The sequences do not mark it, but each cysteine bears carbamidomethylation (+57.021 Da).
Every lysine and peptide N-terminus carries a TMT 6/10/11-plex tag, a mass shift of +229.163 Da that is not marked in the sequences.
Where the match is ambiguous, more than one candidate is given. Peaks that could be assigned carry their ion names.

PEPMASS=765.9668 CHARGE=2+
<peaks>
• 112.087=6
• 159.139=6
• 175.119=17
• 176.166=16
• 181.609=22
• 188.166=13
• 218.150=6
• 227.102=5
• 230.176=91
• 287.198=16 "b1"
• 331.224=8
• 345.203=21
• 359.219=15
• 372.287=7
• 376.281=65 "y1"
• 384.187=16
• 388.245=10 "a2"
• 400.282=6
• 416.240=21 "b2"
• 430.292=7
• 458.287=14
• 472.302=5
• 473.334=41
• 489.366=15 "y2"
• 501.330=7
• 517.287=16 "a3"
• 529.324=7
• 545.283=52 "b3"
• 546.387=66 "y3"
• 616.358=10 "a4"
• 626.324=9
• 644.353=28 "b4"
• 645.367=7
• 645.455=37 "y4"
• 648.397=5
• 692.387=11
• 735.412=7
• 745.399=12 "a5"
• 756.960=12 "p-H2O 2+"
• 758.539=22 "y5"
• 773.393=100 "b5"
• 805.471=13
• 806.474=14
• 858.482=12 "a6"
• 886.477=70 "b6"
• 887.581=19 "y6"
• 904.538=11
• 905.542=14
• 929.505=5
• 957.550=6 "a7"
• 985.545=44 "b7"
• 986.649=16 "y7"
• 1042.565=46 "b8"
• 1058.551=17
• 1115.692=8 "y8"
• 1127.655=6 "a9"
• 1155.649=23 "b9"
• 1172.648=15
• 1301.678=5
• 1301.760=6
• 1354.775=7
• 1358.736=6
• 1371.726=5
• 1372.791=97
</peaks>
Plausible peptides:
  GEEVEIVGIK (0.99)
Modified residues: only the fixed ones | Formula: C63[13C]8H121N13[15N]2O21 | Backbone bonds with an ion: 9 of 9 | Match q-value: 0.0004 | Protein: Elongation factor Tu (tufA, P0A6N3) | Measured neutral mass: 1529.919 Da | Cleavage: one end was not made by the enzyme

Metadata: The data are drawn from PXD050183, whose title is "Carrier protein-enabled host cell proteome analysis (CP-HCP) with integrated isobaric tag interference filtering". Biological source: Escherichia coli. Recorded for this sample: strain: DH5-alpha; material: cell lysate digest; medium: LB broth. Protein digestion was performed with trypsin. Run on Orbitrap Fusion, fragmented with HCD.